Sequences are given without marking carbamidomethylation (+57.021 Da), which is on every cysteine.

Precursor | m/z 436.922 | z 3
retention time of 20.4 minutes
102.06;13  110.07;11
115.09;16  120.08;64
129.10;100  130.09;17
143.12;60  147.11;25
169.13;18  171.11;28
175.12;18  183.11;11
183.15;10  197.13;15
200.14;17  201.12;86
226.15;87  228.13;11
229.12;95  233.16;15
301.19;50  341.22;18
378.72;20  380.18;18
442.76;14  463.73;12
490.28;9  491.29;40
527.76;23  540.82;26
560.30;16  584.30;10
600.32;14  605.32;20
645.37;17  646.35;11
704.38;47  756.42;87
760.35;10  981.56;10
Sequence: VEVPKPVASTPGK
Estimated probability: 99%
Explained intensity: 67%
Backbone bonds with an ion: 7 of 12
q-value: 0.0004
Protein match: C2H2-type domain-containing protein (PSYICH_LOCUS9423, A0A9P0CY45)
Protein positions: 528-540
Order not shown by the fragments: V1-E2, P6-V7, A8-T10, P11-G12
Peak labels:
102.06;13[imm(E)]  110.07;11[unknown]
115.09;16[unknown]  120.08;64[unknown]
129.10;100[y1-H2O]  130.09;17[y1-NH3]
143.12;60[int(VA-CO)]  147.11;25[y1]
169.13;18[int(VP-CO)]  171.11;28[int(VA)]
175.12;18[unknown]  183.11;11[unknown]
183.15;10[unknown]  197.13;15[int(VP)]
200.14;17[unknown]  201.12;86[a2]
226.15;87[int(PK)]  228.13;11[unknown]
229.12;95[b2]  233.16;15[unknown]
301.19;50[y3]  341.22;18[unknown]
378.72;20[y8++]  380.18;18[unknown]
442.76;14[y9++]  463.73;12[unknown]
490.28;9[unknown]  491.29;40[y10++]
527.76;23[unknown]  540.82;26[y11++]
560.30;16[y6]  584.30;10[unknown]
600.32;14[unknown]  605.32;20[unknown]
645.37;17[unknown]  646.35;11[unknown]
704.38;47[unknown]  756.42;87[y8]
760.35;10[unknown]  981.56;10[unknown]

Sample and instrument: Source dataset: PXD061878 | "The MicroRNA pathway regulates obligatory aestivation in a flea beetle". Organism: Psylliodes chrysocephalus. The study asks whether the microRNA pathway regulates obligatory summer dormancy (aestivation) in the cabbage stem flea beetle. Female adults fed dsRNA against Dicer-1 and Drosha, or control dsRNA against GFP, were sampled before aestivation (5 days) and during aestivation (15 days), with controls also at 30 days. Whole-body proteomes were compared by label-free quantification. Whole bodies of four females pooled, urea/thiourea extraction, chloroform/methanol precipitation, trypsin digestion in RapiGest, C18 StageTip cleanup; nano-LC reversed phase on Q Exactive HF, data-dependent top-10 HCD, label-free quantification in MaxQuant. Experimental condition: material: whole body, adult females (pool of 4). Protease for the digest: trypsin. Spectra were acquired by HCD fragmentation.